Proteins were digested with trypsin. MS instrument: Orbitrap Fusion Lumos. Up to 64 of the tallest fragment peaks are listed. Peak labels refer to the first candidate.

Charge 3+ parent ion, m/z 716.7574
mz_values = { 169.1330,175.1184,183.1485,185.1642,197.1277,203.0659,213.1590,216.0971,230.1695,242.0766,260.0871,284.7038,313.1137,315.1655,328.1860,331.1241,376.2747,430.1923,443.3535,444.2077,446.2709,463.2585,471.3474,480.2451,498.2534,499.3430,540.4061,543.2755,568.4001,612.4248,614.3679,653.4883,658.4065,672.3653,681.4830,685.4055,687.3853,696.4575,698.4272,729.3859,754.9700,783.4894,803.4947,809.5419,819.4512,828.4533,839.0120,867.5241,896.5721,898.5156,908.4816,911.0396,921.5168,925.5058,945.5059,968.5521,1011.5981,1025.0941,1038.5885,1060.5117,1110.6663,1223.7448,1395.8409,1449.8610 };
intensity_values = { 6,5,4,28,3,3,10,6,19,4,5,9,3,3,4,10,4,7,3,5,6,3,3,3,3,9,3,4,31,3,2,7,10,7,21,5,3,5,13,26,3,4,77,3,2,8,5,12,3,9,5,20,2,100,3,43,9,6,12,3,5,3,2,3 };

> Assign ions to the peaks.
m/z 175.1184: y1
m/z 446.2709: y4
m/z 672.3653: y6
m/z 729.3859: y7
m/z 828.4533: y8
m/z 925.5058: y9
m/z 463.2585: y9^2
m/z 1038.5885: y10
m/z 1395.8409: y11
m/z 698.4272: y11^2
m/z 754.9700: y12^2
m/z 803.4947: y13^2
m/z 839.0120: y14^2
m/z 867.5241: y15^2
m/z 911.0396: y16^2
m/z 968.5521: y17^2
m/z 1025.0941: y18^2
m/z 213.1590: b2
m/z 328.1860: b3
m/z 543.2755: b6
m/z 1110.6663: b9
m/z 1223.7448: b10
m/z 908.4816: y9-17
m/z 185.1642: a2
m/z 169.1330: internal PV-28
m/z 197.1277: internal PV
m/z 203.0659: internal DS
m/z 216.0971: internal SGA
m/z 242.0766: internal DSG-18
m/z 260.0871: internal DSG
m/z 331.1241: internal DSGA
m/z 443.3535: internal IK(+229.16)-28
m/z 471.3474: internal IK(+229.16)
m/z 480.2451: internal PVGPE
m/z 498.2534: internal PETLG
m/z 568.4001: internal PIK(+229.16)
m/z 681.4830: internal PIK(+229.16)I
m/z 230.1695: tag ion

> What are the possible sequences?
VLDSGAPIK(+229.16)IPVGPETLGR, probability 99%

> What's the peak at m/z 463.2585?
The ion y9^2 gives the peak at m/z 463.2585; it corresponds to the last 9 residues (PVGPETLGR), charge 2+.

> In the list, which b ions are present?
b2, b3, b6, b9 and b10.

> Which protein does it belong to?
ATP synthase subunit beta (ATP5F1B, A0ABI7XJT4), residues 125 to 143 (other genes whose proteins hold it: 1).

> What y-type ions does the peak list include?
y1, y4, y6, y7, y8, y9, y10, y11, y12, y13, y14, y15, y16, y17 and y18.